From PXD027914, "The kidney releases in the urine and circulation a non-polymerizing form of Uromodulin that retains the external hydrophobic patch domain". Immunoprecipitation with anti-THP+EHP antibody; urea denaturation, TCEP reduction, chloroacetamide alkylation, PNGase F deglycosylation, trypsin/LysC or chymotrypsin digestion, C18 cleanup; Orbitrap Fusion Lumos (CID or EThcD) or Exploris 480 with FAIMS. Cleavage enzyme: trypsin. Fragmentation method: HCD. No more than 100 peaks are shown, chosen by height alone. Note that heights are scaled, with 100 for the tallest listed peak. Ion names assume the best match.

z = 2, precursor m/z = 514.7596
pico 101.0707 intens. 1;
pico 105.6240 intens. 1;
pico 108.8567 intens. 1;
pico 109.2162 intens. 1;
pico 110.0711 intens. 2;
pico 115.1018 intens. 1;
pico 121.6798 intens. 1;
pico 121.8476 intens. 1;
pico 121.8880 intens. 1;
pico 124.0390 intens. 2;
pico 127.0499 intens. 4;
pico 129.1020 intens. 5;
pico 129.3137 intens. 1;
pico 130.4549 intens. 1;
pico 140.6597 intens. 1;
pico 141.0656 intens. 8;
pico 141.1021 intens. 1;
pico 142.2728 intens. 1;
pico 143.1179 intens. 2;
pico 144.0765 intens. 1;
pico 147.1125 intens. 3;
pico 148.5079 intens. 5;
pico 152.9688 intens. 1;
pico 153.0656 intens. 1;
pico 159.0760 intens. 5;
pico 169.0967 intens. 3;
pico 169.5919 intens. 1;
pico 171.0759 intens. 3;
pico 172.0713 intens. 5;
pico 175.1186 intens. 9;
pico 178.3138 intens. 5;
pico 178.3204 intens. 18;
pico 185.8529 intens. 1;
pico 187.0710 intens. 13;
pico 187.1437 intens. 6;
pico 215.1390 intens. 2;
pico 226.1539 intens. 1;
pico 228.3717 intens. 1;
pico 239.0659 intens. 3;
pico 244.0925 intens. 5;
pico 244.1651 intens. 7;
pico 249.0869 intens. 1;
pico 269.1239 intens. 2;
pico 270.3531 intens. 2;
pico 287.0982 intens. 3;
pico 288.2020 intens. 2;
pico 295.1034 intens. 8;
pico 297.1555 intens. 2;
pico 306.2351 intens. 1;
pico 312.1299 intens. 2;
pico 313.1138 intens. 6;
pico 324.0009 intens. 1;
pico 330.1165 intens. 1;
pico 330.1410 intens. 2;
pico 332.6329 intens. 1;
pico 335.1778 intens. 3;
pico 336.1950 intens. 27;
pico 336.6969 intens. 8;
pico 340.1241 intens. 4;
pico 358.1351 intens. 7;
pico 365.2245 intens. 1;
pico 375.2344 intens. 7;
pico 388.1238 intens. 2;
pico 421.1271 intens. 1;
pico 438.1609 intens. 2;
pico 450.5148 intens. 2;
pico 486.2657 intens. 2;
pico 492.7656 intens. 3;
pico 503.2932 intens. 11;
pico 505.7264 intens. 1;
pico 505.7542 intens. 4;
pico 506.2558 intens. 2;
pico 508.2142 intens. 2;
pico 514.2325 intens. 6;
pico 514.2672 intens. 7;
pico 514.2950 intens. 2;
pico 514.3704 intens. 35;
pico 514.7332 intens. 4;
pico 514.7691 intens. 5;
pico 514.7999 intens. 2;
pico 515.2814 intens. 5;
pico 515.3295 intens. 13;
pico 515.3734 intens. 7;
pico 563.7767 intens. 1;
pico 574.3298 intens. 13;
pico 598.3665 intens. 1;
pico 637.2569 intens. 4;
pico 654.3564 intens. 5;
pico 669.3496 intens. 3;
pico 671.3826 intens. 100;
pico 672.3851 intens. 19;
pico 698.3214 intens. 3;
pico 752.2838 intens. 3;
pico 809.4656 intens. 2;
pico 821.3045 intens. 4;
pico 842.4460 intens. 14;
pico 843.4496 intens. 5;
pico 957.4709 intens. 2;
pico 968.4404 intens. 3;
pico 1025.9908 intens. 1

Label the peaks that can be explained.
175.1186 → y1 +R
288.2020 → y2 +L
375.2344 → y3 +S
503.2932 → y4 +Q
574.3298 → y5 +A
671.3826 → y6 +P
336.1950 → y6(2+)
842.4460 → y8 +GN
957.4709 → y9 +D
187.0710 → b2 +AD
244.0925 → b3 +G
358.1351 → b4 +N
486.2657 → y4-NH3
654.3564 → y6-NH3
340.1241 → b4-H2O
438.1609 → b5-NH3
508.2142 → b6-H2O
637.2569 → b7-NH3
159.0760 → a2
330.1410 → a4
505.7542 → prec-H2O(2+)
141.1021 → PA-CO internal
144.0765 → GN-CO internal
169.0967 → PA internal
172.0713 → GN internal
269.1239 → GNP internal
287.0982 → DGN internal
297.1555 → PAQ internal
101.0707 → immonium Q
336.6969 → y6(2+) iso1
506.2558 → prec-H2O(2+) iso1
672.3851 → y6 iso1
843.4496 → y8 iso1

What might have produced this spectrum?
ADGNPAQSLR
Probability: 99%

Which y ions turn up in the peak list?
y1, y2, y3, y4, y5, y6, y8 and y9.

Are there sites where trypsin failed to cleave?
Missed cleavages: none.

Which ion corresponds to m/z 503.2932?
At m/z 503.2932: y4, corresponding to the last 4 residues (QSLR), charge 1+.